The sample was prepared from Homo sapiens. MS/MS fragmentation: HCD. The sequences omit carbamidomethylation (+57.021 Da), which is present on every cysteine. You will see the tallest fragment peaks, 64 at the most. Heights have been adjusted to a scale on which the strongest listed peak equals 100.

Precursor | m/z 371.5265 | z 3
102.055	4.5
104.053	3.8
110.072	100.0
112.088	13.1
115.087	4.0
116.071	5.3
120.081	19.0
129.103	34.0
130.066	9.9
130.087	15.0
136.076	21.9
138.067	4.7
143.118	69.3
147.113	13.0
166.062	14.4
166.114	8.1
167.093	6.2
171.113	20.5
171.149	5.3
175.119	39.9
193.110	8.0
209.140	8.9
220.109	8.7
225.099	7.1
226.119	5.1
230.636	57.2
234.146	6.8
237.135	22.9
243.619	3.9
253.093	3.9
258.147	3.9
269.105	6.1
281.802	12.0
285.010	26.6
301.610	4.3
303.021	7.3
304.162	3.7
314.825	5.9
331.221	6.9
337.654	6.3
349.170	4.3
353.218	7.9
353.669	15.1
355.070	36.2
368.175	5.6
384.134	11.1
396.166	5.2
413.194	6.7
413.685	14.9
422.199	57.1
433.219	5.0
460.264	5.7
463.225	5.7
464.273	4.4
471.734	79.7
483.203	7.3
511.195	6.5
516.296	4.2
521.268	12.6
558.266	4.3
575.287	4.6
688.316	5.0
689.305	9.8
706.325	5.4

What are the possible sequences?
AVVHMDERR - secure, 99%

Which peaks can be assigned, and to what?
{"y1+": 175.119, "y2+": 331.221, "y2++": 166.114, "y3+": 460.264, "y3++": 230.636, "y4+": 575.287, "y5+": 706.325, "y5++": 353.669, "y6++": 422.199, "y6+++": 281.802, "y7++": 471.734, "y7+++": 314.825, "y8++": 521.268, "b2+": 171.113, "y4-NH3+": 558.266, "y5-H2O+": 688.316, "y5-NH3+": 689.305, "y6-H2O++": 413.194, "y6-NH3++": 413.685, "y7-NH3++": 463.225, "a2+": 143.118, "internal-VH-CO": 209.140, "internal-VH": 237.135, "internal-HM": 269.105, "internal-VHM": 368.175, "internal-HMD": 384.134, "internal-VHMD": 483.203, "imm. E": 102.055, "imm. M": 104.053, "imm. H": 110.072, "imm. R-NH3": 112.088}